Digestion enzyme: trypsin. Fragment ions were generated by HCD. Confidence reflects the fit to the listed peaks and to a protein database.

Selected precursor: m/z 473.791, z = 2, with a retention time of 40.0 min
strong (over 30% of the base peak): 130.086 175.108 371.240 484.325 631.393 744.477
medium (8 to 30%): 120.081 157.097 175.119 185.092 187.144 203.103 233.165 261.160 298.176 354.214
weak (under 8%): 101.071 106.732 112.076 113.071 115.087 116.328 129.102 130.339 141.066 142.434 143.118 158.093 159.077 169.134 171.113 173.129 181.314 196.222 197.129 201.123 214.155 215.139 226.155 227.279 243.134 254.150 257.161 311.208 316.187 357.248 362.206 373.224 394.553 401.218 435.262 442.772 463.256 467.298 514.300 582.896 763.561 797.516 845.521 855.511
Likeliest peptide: TTLFIPVR 99%
Mods: none
Elemental formula: C45H75N11O11
Calculated mass: 945.5648 Da
Share of listed intensity explained: 81%
Bonds covered: 6 of 7
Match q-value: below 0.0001
Neutral mass: 945.567 Da
Fragment matches: {"y5": 631.393, "y6": 744.477, "y3": 371.240, "y4": 484.325, "a2": 175.108, "b2": 203.103, "b2-18": 185.092, "y3-17": 354.214, "y1": 175.119, "b3-18": 298.176, "LF-28 internal": 233.165, "LF internal": 261.160, "TL-28 internal": 187.144, "Imm-F": 120.081, "PV internal": 197.129, "y7": 845.521, "PV-28 internal": 169.134, "TL internal": 215.139, "y4-17": 467.298, "b3": 316.187, "y2-17": 257.161, "y1-17": 158.093, "TLF internal": 362.206, "a4": 435.262, "b4": 463.256}